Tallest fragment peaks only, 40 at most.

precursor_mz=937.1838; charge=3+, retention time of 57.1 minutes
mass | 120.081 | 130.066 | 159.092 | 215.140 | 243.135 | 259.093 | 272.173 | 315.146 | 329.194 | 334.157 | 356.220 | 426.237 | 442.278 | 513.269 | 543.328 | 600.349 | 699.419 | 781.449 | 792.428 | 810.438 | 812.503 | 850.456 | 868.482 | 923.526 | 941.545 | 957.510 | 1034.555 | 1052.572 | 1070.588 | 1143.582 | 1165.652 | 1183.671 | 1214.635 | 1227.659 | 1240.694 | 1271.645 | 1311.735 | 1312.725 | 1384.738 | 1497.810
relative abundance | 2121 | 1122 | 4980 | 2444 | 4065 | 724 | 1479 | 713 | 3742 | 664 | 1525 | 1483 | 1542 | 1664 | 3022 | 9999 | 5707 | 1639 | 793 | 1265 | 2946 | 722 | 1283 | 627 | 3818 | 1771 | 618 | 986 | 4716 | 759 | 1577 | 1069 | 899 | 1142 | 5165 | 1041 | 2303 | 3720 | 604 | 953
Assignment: EILPGTGISPSIFWAGLEELVGTLGPR
Est. probability: 99%
Runners-up: none
Modifications: none; Matched intensity: 89%; Backbone bonds with an ion: 19 of 26; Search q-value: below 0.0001; Measured neutral mass: 2808.530 Da; Residues whose order the peaks leave open: E1-I2, P4-I8, P10-S11, P26-R27
Fragment matches: {"y6": 600.349, "y7": 699.419, "y12": 1240.694, "immonium W": 159.092, "y10": 1070.588, "b2": 243.135, "y9": 941.545, "y3": 329.194, "b13": 1312.725, "y5": 543.328, "y8": 812.503, "a2": 215.140, "y13": 1311.735, "immonium F": 120.081, "internal-PGTGIS": 513.269, "b8": 781.449, "b12": 1165.652, "y4": 442.278, "b3": 356.220, "internal-PGTGI": 426.237, "y2": 272.173, "b9": 868.482, "y24++": 1227.659, "y11": 1183.671, "b11": 1052.572, "y14": 1497.810, "internal-EE": 259.093, "internal-WAG": 315.146, "internal-FW": 334.157, "b11-H2O": 1034.555}

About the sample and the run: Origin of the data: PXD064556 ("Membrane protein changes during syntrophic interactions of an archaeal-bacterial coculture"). The study's record names Nitratidesulfovibrio vulgaris str. Hildenborough and Methanococcus maripaludis S2. The sample: material: whole cells; medium: CCMA medium, anaerobic, 37 °C; time: stationary phase. Proteolysis was carried out with trypsin. Fragment spectra were generated by HCD and measured on Orbitrap Exploris 480.